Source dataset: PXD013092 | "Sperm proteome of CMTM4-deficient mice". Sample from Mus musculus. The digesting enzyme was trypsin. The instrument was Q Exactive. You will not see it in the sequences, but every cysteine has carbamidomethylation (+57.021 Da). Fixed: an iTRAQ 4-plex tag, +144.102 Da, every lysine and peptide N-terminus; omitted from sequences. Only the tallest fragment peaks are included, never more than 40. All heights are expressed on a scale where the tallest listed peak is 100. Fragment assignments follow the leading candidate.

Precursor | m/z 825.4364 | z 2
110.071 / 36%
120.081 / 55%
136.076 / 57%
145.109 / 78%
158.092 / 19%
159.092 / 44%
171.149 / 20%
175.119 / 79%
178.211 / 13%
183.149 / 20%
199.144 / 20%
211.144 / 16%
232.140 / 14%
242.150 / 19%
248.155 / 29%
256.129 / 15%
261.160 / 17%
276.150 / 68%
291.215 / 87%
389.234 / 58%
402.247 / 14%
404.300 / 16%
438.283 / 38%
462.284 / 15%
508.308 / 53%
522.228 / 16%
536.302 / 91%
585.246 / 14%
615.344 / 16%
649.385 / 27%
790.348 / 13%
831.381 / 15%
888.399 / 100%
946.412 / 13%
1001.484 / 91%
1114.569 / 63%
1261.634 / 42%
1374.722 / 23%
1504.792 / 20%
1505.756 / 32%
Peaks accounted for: {"y9": 888.40, "b3": 536.30, "y10": 1001.48, "y1": 175.12, "intact tag": 145.11, "b1": 276.15, "y11": 1114.57, "b2": 389.23, "Imm-F": 120.08, "a3": 508.31, "y12": 1261.63, "a1": 248.16, "b4": 649.39, "y13": 1374.72, "y1-NH3": 158.09, "internal LGA": 242.15, "internal LF": 261.16, "y8": 831.38}
Best candidate: MLFLLGADGGCIT[Dehydrated]R, tentative; MLFLLGAD[Dehydrated]GGCITR, tentative
Source protein: NADH-ubiquinone oxidoreductase 75 kDa subunit, mitochondrial (Ndufs1, Q91VD9) | Protein's organism: Mus musculus